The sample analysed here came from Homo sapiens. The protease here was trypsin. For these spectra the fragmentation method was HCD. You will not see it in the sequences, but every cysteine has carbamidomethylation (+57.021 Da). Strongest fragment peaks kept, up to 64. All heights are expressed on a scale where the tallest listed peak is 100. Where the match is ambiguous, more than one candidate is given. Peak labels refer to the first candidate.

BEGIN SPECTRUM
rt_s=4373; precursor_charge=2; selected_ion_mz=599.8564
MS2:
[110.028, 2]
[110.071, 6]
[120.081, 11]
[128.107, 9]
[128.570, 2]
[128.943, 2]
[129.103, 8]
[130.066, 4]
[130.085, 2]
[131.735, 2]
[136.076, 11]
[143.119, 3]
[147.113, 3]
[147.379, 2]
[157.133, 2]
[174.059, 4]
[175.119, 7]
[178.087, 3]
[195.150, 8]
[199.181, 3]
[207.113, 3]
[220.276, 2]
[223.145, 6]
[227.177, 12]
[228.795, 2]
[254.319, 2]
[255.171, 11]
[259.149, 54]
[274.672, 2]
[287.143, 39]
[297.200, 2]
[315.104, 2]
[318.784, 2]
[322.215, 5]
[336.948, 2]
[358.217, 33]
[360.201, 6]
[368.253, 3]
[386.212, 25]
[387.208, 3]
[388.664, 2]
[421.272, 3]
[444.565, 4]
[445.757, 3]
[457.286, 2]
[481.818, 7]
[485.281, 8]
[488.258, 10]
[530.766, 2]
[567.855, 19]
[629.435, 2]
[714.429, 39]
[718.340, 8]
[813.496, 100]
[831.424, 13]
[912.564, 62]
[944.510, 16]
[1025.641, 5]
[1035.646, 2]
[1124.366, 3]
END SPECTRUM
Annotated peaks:
y1 +R 175.12
y3 +AN 360.20
y4 +Q 488.26
y6 +LL 714.43
y7 +V 813.50
y8 +V 912.56
y9 +L 1025.64
b1 +[+42.0106]-M 174.06
b2 +L 287.14
b3 +V 386.21
b4 +V 485.28
a2 259.15
a3 358.22
a4 457.29
int LL-28 199.18
int LL 227.18
Putative IDs:
* [+42.0106]-MLVVLLQANR | 0.99
Modifications: acetylation on the N-terminus
Elemental formula: C53H95N15O14S
Precursor mass error: +6.6 ppm
Measured neutral mass: 1197.698 Da